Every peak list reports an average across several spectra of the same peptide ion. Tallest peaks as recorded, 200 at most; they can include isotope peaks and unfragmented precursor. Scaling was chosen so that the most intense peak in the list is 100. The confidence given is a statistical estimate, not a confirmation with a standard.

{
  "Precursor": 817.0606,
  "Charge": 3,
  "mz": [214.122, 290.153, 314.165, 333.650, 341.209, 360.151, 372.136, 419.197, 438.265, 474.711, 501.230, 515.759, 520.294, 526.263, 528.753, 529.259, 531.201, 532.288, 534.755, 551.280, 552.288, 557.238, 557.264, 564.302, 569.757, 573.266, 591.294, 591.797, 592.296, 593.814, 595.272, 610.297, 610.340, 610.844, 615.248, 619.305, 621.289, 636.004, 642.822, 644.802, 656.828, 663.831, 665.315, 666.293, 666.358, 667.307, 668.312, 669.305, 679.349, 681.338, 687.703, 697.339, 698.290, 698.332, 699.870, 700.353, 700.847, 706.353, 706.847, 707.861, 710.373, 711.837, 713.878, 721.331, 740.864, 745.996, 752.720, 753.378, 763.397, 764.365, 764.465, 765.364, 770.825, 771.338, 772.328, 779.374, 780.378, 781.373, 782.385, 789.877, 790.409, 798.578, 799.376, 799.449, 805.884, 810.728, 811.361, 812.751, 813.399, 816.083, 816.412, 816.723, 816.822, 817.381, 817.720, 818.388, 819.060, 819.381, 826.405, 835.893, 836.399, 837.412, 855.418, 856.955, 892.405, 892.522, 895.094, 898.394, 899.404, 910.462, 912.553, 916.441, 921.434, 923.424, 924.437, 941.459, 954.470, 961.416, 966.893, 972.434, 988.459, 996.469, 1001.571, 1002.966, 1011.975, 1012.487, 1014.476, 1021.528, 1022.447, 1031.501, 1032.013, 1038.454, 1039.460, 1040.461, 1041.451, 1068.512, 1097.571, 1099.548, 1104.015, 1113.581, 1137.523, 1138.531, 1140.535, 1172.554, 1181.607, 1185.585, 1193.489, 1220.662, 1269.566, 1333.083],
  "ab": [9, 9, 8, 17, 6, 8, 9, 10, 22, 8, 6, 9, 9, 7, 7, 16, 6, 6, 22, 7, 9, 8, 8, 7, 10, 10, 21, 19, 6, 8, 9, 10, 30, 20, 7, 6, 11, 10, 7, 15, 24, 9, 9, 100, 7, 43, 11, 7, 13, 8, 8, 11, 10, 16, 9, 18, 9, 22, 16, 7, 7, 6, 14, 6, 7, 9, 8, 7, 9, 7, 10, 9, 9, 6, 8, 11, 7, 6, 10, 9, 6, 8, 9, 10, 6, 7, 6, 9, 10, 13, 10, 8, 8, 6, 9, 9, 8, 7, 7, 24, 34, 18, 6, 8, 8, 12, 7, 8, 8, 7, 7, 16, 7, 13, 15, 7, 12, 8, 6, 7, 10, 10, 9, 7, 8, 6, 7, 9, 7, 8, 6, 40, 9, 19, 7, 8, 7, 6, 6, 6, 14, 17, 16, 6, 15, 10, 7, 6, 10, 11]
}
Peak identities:
  666.293 y5+
  333.650 y5++
  779.374 y6+ +L
  836.399 y7+ +G
  923.424 y8+ +S
  1038.454 y9+ +D
  1137.523 y10+ +V
  667.307 b6+
  855.418 b8+ +ST
  954.470 b9+ +V
  1068.512 b10+ +N
  534.755 b10++
  1181.607 b11+ +L
  591.294 b11++
  656.828 b12++ +M
  706.353 b13++ +V
  835.893 b16++ +DSG
  892.405 b17++ +L
  819.381 y7-NH3+
  996.469 y18-NH3++
  837.412 b8-H2O+
  419.197 b8-H2O++
  697.339 b13-H2O++
  1011.975 b19-H2O++
  811.361 parent-NH3+++
  591.797 b11++ M+1
  592.296 b11++ M+2
  668.312 b6+ M+1
  669.305 b6+ M+2
  706.847 b13++ M+1
  780.378 y6+ M+1
  781.373 y6+ M+2
  924.437 y8+ M+1
  1012.487 b19-H2O++ M+1
  1039.460 y9+ M+1
  1138.531 y10+ M+1
First choice: HMN[+0.9840]GILSTVNLMVDSGLPC[+57.0215]FSR
Estimated confidence: strong, 90%
Close rivals: nothing close
PTMs: deamidation on N3 and carbamidomethylation on C19
Formula: C104H169N29O33S3
Cleavages seen: 11 of 21

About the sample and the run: The specimen is from Zea mays. Precursors were fragmented using CID.